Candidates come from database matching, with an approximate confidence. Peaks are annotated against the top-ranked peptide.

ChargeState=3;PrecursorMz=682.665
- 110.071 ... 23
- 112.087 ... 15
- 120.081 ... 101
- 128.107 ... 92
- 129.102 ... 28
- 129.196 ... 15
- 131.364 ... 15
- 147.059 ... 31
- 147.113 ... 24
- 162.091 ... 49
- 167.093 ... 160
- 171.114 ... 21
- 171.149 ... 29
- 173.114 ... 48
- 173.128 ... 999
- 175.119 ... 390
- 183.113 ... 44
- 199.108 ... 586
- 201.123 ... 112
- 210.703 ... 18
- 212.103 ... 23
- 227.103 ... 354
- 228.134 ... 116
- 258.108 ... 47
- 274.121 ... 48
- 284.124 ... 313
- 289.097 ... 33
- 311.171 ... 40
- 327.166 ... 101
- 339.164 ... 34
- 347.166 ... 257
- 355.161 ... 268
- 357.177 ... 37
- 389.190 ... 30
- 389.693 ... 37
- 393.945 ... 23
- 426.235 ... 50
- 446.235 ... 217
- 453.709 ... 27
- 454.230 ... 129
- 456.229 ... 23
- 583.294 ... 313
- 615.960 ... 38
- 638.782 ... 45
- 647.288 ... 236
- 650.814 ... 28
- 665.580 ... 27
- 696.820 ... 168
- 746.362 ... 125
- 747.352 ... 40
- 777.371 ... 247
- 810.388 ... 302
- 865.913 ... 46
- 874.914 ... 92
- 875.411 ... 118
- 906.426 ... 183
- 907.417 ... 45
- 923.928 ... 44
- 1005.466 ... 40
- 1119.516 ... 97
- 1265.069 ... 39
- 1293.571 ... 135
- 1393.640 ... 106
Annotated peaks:
110.071	Imm-H
112.087	Imm-R-NH3
171.114	int. AV
173.128	a2
175.119	y1
183.113	b2-H2O
199.108	int. PE-CO
201.123	b2
227.103	int. PE
228.134	int. GAV
258.108	int. EGA
274.121	int. IC(+57.02)
284.124	int. PEG
347.166	y3
355.161	int. PEGA
357.177	int. EGAV
389.190	y6++
446.235	y4
453.709	y7++
454.230	int. PEGAV
583.294	y5
615.960	y16+++
696.820	y11++
746.362	y12++
777.371	y6
810.388	y14++
865.913	y15-H2O++
874.914	y15++
875.411	y15++ iso1
906.426	y7
1005.466	y8
1119.516	y9
Best match: SIPEGAVIC(+57.02)NVEH(+57.02)HVGDR (confidence 0.90)
Formula: C85H136N28O29S
Monoisotopic mass: 2044.9749 Da
Intensity explained: 77%
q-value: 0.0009
Protein match: Large ribosomal subunit protein uL2x (RPL8C, Q42064)
Location: 106-123
Observed mass: 2044.973 Da

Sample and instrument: Biological source: Arabidopsis thaliana. Sample details: material: seedlings, 3 days old; strain: Col-0; genotype: pACTIN2::FLAG-eL18y transgenic; extract: anti-FLAG immunoprecipitate; method: in-gel digest, nanoLC-MS/MS Q Exactive. The proteins were cleaved with trypsin. Peptides were fragmented with HCD.